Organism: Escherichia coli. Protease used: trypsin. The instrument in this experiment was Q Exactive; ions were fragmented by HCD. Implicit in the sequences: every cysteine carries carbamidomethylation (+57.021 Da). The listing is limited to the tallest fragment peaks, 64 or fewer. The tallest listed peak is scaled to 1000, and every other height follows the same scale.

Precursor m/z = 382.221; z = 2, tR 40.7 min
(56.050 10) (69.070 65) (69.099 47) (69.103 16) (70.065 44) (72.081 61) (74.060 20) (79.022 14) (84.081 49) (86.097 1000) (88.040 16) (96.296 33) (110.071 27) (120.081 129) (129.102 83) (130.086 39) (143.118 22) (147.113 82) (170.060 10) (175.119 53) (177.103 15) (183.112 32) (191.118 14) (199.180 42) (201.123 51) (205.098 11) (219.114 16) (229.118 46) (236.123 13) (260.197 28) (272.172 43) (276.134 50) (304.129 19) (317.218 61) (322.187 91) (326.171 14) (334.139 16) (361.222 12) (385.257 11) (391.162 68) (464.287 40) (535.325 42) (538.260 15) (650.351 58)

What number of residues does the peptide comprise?
Peptide length = 7 residues.

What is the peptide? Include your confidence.
IDAFGLK
Chance of being right: 0.99

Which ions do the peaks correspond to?
immonium K-NH3	84.081
immonium L/I	86.097
immonium D	88.040
immonium F	120.081
y(1)-H2O	129.102
y(1)-NH3	130.086
y(1)	147.113
int FG-CO	177.103
int AF-CO	191.118
a(2)	201.123
int FG	205.098
int AF	219.114
b(2)	229.118
y(2)	260.197
int AFG	276.134
y(3)	317.218
int DAF	334.139
int DAFG	391.162
y(4)	464.287
y(5)	535.325
y(6)	650.351

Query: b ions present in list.
b2.

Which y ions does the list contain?
y1, y2, y3, y4, y5 and y6.